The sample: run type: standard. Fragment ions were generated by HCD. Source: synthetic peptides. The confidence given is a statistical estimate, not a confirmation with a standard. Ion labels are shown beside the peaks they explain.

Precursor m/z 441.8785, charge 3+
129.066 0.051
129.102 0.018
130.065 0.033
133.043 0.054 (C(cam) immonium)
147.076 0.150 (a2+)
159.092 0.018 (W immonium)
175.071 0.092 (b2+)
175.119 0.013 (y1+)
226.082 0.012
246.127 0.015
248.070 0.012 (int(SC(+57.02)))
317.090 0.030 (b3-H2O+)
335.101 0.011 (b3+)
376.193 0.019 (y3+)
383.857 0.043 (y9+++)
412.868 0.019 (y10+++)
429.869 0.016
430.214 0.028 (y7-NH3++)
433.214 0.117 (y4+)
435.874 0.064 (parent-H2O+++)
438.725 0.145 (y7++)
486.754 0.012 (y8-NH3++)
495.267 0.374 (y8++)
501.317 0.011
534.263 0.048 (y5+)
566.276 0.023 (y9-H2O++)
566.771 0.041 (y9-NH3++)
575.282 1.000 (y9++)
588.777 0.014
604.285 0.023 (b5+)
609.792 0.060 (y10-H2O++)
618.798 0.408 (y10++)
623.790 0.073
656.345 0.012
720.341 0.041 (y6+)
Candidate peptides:
1. SSC(+57.02)IRWTGNSR [confident, 99%]
Chemical formula: C53H86N20O18S
Calculated monoisotopic mass: 1322.6150 Da
Explained intensity: 92%
Backbone bonds with an ion: 9 of 10
Neutral mass: 1322.614 Da
Residues whose order the peaks leave open: N9-S10